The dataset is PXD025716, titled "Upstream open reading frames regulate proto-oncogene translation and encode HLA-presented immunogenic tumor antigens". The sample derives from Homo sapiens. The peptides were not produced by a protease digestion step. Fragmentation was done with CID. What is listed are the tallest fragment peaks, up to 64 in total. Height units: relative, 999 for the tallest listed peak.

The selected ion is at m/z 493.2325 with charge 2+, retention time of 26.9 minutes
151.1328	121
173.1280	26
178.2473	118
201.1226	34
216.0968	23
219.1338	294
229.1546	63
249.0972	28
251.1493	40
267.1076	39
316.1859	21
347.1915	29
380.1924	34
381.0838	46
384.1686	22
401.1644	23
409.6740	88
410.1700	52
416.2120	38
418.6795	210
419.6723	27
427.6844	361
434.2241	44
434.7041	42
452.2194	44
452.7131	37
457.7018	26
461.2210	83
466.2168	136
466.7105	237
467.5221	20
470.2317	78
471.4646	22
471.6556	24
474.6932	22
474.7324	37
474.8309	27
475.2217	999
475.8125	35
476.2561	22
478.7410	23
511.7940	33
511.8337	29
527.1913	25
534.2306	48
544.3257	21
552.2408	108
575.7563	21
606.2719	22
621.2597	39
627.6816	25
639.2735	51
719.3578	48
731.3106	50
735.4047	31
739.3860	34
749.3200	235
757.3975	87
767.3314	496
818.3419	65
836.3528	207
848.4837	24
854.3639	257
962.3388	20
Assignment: EHLGDSQSL
Match confidence: firm
PTMs: none
Formula: C40H64N12O17
Monoisotopic mass: 984.4512 Da
Matched intensity: 48%
Cleavages seen: 6 of 8
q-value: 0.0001
Source protein: 1-phosphatidylinositol 3-phosphate 5-kinase (PIKFYVE, Q9Y2I7)
Species: Homo sapiens
Measured neutral mass: 984.450 Da
Order not shown by the fragments: E1-H2, G4-D5
Labelled peaks:
201.12,y2-18
216.10,int(SQ)
219.13,y2
249.10,b2-18
251.15,int(HL)
267.11,b2
347.19,y3
380.19,b3
384.17,b7^2+
416.21,y4-18
418.68,b8-18^2+
427.68,b8^2+
434.22,y4
534.23,b5-18
552.24,b5
606.27,y6
621.26,b6-18
639.27,b6
719.36,y7
749.32,b7-18
767.33,b7
836.35,b8-18
854.36,b8